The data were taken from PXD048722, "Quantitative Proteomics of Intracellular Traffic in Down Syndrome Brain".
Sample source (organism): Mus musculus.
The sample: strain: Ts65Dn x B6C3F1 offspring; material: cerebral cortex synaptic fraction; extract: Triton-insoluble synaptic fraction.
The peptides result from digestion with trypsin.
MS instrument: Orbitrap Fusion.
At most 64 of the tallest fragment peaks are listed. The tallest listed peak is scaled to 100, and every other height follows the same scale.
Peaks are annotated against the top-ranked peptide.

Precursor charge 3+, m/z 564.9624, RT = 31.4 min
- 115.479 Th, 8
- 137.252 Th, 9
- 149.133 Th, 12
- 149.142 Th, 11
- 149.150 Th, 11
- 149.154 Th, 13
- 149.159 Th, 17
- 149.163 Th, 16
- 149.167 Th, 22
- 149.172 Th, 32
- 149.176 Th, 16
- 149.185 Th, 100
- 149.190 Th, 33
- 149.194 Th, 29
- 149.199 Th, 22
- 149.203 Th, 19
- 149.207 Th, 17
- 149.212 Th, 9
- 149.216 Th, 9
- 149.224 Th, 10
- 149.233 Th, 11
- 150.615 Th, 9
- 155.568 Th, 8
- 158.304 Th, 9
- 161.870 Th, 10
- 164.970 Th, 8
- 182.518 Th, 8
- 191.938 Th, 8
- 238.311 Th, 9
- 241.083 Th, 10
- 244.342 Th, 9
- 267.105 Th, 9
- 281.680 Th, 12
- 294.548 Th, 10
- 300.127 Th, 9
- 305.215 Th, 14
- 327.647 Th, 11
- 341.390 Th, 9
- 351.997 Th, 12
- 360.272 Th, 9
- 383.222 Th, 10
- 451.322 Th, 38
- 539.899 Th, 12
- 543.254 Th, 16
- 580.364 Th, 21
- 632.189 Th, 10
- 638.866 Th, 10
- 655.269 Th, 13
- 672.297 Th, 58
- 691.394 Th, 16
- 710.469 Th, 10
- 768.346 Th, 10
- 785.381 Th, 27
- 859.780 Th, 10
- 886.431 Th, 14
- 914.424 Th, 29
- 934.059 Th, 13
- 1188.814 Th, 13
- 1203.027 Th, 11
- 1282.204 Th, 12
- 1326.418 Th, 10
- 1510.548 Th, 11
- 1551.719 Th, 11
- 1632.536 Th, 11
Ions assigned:
- y(1) +K(+304.21), 451.322
- y(2) +E, 580.364
- b(4), 543.254
- b(5) +E, 672.297
- b(6) +I, 785.381
- b(7) +E, 914.424
- y(2)-H2O²⁺, 281.680
- y(3)-NH3, 691.394
- b(5)-NH3, 655.269
- b(5)-H2O²⁺, 327.647
- a(7), 886.431
- cleaved tag, 305.215
Candidate: QREEEIEAQEK(+304.21) (99%)
Mass error: +0.2 ppm
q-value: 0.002
Source protein: DnaJ homolog subfamily C member 8 (Dnajc8, Q6NZB0)
Location: 191-201
Observed mass: 1691.865 Da
Residues whose order the peaks leave open: Q1-E4, A8-Q9